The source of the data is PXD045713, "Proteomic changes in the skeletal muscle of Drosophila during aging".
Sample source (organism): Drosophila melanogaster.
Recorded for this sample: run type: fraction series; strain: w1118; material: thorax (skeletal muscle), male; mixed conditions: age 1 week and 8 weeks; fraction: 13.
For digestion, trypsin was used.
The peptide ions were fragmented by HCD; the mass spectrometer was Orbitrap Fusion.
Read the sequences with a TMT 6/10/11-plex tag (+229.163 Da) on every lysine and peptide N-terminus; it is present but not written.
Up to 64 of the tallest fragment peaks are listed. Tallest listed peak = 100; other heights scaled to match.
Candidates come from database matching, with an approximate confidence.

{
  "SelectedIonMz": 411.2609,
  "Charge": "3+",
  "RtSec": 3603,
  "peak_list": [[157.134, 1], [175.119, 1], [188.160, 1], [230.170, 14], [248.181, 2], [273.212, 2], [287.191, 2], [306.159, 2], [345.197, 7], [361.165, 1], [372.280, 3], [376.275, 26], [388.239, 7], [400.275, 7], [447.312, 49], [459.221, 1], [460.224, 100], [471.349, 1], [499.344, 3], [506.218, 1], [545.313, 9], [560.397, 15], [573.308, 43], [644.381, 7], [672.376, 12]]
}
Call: DDLVIAK (prob. 99%)
Modifications: only the fixed ones; Calculated mass: 1230.7589 Da; Precursor error: +1.6 ppm; Intensity explained: 89%; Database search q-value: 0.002; Order not shown by the fragments: none
Annotated peaks: 376.275 y1, 447.312 y2, 560.397 y3, 345.197 b1, 460.224 b2, 573.308 b3, 672.376 b4, 545.313 a3, 644.381 a4, 230.170 cleaved tag